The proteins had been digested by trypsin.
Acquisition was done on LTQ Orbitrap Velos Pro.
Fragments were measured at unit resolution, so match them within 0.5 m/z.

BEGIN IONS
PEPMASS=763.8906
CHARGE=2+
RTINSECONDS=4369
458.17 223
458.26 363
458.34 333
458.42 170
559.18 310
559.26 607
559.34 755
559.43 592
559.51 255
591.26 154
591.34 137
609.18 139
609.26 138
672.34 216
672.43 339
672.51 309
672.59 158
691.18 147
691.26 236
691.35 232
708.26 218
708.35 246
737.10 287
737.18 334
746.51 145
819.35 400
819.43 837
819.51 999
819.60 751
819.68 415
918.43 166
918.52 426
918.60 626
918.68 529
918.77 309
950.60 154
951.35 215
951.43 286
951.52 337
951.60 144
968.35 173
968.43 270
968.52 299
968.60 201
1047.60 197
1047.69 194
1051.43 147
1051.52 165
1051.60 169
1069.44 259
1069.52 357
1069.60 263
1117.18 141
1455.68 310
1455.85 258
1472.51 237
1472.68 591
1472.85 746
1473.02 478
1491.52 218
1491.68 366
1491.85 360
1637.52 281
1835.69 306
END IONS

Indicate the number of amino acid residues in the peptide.
It has 13 residues.

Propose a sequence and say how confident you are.
YDNSEVFITPTIK
Assignment confidence: 0.99

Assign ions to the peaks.
458.26 y4; 559.34 y5 +T; 672.43 y6 +I; 819.51 y7 +F; 918.60 y8 +V; 1047.60 y9 +E; 609.18 b5; 708.35 b6 +V; 968.52 b8 +FI; 1069.52 b9 +T; 591.26 b5-H2O; 691.26 b6-NH3; 951.43 b8-NH3; 1051.60 b9-H2O

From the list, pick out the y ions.
y4, y5, y6, y7, y8 and y9.

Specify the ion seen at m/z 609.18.
m/z 609.18 is assigned as b5, that is, the first 5 residues (YDNSE), charge 1+.